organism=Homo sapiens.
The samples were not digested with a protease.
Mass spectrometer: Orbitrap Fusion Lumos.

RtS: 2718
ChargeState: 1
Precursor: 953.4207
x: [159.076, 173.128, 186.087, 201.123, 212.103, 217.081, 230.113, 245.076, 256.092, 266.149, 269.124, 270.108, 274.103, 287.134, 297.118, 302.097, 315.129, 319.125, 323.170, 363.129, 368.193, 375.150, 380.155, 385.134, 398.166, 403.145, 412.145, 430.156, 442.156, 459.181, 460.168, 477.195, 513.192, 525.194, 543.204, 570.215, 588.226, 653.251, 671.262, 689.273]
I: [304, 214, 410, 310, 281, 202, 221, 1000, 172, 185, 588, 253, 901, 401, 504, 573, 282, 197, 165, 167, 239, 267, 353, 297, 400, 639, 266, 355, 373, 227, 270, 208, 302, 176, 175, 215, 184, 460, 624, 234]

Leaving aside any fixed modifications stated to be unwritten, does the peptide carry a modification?
The answer is no.

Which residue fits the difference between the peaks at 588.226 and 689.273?
The step is 101.047; threonine (T) has residue mass 101.048 and matches it.

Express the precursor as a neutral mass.
952.413 Da. Working: subtract the proton mass 1.00728 from the m/z, then multiply by 1.

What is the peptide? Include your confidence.
SADEGQTVF
Confidence: 99%

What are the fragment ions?
b2 (159.076), internal-GQT-H2O (269.124), b3 (274.103), internal-GQT (287.134), internal-EGQ-H2O (297.118), internal-DEG (302.097), internal-EGQ (315.129), a4 (375.150), b4-H2O (385.134), b4 (403.145), internal-DEGQ (430.156), b5-H2O (442.156), b5 (460.168), b6-H2O (570.215), b6 (588.226), b7-H2O (671.262), b7 (689.273)

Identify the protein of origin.
DNA-directed RNA polymerase I subunit RPA12 (POLR1H, Q9P1U0), residues 104 to 112.

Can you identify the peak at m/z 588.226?
The identity of the m/z 588.226 peak is b6: the first 6 residues (SADEGQ), charge 1+.